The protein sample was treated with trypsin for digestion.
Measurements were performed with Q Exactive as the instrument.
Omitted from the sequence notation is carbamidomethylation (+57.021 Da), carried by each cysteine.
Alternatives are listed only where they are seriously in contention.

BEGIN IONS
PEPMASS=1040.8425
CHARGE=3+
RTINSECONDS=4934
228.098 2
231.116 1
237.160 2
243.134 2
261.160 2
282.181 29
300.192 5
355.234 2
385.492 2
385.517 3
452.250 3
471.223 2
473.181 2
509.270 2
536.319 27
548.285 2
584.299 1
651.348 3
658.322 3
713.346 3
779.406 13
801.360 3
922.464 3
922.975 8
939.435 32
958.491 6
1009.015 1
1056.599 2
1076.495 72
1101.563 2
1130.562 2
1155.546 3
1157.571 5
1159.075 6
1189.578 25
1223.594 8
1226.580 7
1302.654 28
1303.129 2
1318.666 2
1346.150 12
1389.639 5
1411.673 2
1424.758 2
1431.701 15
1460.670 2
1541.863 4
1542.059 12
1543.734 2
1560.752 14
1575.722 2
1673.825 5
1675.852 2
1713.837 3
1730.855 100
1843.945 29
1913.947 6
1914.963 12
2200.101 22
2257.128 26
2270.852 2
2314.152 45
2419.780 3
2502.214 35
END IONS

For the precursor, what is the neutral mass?
The calculation (m/z − 1.00728) × 3 returns 3119.506 Da.

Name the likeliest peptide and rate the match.
VTVMSTGMGGPSTAIGLEELIHCGADTFIR
Confidence: very high, 99%

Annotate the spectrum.
231.12 [internal-VM]; 243.13 [internal-LE]; 261.16 [internal-FI]; 282.18 [b3-H2O+]; 300.19 [b3+]; 355.23 [internal-AIGL]; 536.32 [y4+]; 651.35 [y5+]; 658.32 [b7-H2O+]; 779.41 [y7+]; 922.46 [y16++]; 939.44 [y8+]; 1076.50 [y9+]; 1157.57 [y22++]; 1189.58 [y10+]; 1226.58 [b25-H2O++]; 1302.65 [y11+]; 1431.70 [y12+]; 1543.73 [y13-NH3+]; 1560.75 [b17+]; 1673.83 [y14+]; 1713.84 [y15-NH3+]; 1730.86 [y15+]; 1843.95 [y16+]; 1913.95 [b20-H2O+]; 1914.96 [y17+]; 2200.10 [y20+]; 2257.13 [y21+]; 2314.15 [y22+]; 2502.21 [y24+]